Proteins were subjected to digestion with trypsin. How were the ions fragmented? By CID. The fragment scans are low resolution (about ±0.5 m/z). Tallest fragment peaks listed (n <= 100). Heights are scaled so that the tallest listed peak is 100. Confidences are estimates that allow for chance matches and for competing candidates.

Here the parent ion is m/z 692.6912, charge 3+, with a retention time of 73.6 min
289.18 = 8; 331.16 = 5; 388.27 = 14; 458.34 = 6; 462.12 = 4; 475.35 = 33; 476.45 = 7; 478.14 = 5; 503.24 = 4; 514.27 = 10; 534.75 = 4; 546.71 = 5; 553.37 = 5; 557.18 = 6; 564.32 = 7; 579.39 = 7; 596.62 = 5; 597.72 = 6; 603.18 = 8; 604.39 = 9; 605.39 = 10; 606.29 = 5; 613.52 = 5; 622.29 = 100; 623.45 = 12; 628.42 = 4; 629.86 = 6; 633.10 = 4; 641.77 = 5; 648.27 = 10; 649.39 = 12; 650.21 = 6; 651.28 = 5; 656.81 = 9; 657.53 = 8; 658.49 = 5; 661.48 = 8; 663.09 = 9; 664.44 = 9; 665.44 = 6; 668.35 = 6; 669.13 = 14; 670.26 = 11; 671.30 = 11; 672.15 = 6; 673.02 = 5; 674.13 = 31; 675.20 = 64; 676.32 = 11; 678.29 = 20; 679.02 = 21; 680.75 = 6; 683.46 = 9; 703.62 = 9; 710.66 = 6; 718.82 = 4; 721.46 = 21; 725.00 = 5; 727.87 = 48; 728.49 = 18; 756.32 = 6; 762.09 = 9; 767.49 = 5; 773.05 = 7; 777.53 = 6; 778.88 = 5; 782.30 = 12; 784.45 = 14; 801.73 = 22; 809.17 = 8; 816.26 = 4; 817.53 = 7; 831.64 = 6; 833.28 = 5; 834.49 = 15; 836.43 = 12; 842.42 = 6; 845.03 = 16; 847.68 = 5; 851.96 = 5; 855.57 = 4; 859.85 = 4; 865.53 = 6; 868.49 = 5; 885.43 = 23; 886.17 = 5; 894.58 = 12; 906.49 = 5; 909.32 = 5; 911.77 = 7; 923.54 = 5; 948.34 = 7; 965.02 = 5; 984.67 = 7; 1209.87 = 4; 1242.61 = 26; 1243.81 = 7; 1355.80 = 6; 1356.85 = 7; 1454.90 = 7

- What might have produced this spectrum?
  1) ITDLAGNVAEEELVFSVNR - 0.99

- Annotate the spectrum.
  y2 = 289.18, y3 = 388.27, y4 = 475.35, y5 = 622.29, y6 = 721.46, y7 = 834.49, y14^2+ = 782.30, b5 = 514.27, b8 = 784.45, b9 = 855.57, b10 = 984.67, b12 = 1242.61, b13 = 1355.80, b13^2+ = 678.29, b14 = 1454.90, b14^2+ = 727.87, b15^2+ = 801.73, b16^2+ = 845.03, b17^2+ = 894.58, y5-H2O = 604.39, y5-NH3 = 605.39, b6-H2O = 553.37, b7-NH3 = 668.35, b17-H2O^2+ = 885.43, y4 isotope = 476.45, y5-NH3 isotope = 606.29, y5 isotope = 623.45, b12 isotope = 1243.81